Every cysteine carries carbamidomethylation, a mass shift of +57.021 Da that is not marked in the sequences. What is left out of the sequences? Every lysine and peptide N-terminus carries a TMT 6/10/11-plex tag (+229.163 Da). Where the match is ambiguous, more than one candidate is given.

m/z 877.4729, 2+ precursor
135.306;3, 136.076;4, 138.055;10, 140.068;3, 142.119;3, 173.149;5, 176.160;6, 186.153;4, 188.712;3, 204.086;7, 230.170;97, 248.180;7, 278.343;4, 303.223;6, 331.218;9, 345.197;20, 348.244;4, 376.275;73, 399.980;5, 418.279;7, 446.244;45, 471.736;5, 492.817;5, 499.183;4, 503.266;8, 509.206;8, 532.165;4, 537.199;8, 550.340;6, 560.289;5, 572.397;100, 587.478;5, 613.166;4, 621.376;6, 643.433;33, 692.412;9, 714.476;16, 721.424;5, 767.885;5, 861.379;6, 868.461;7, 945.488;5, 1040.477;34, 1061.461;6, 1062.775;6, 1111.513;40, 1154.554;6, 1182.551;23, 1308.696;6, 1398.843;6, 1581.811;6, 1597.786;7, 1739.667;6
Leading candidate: TDGGTTDYAAPVK 0.99
PTMs: only the fixed ones; Calculated monoisotopic mass: 1752.9300 Da; Precursor mass error: +0.7 ppm; Share of listed intensity explained: 71%; Cleavages seen: 8 of 12; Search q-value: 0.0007; Source protein: Immunoglobulin heavy variable 3-15 (IGHV3-15, A0A0B4J1V0); Position in protein: 74-86; Taxon: Homo sapiens; Neutral mass: 1752.931 Da
Labelled peaks: 376.275 -> y1, 572.397 -> y3, 643.433 -> y4, 714.476 -> y5, 1308.696 -> y11, 331.218 -> b1, 446.244 -> b2, 503.266 -> b3, 560.289 -> b4, 1040.477 -> b8, 1111.513 -> b9, 1182.551 -> b10, 303.223 -> a1, 1154.554 -> a10, 868.461 -> prec-H2O^2+, 136.076 -> imm. Y, 230.170 -> cleaved tag

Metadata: The sample originates from Homo sapiens. Sample details: material: lung tissue; clinical group: never-smoker lung adenocarcinoma without EGFR or ALK alteration; extract: tryptic peptides, high-pH reversed-phase fraction, global proteome; fraction: 3. The proteins were cleaved with trypsin. Fragmentation: HCD; instrument: Q Exactive.